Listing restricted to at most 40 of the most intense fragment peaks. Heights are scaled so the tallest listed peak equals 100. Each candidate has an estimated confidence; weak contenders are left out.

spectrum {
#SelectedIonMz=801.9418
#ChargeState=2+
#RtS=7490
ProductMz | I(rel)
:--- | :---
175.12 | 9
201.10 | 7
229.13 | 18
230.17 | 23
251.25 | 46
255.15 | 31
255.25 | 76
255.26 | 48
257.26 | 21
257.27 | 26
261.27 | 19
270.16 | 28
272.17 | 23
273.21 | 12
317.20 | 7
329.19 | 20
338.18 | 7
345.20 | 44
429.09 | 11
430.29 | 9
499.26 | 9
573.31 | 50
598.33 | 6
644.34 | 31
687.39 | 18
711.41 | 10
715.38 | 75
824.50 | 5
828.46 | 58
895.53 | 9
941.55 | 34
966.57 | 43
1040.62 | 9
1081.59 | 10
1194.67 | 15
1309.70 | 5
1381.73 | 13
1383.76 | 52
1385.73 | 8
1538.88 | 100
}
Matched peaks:
mz,ion
175.12,y1
230.17,intact tag
255.15,y2-17
272.17,y2
317.20,a1
345.20,b1
430.29,a2
499.26,y5-64
573.31,b3
598.33,y6-64
644.34,b4
687.39,a5
711.41,y7-64
715.38,b5
824.50,y8-64
828.46,b6
895.53,y9-64
941.55,b7
966.57,y10-64
1040.62,b8
1081.59,y11-64
Ranked matches:
  [TMT6plex]-DIDAAILVGSM[Oxidation]PR, probability 0.99
PTMs: a TMT 6/10/11-plex tag on the N-terminus and oxidation on M11; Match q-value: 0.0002; Neutral mass: 1601.869 Da

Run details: The specimen is from Cyprinodon variegatus. Recorded for this sample: run type: fraction series; material: liver; sex: male; TMT mix: 5 ethinyl estradiol 100 ng/L pools and 5 solvent control (DMSO) pools; time: 7 days exposure. Digestion protease: trypsin. Spectrometer: LTQ Orbitrap Elite.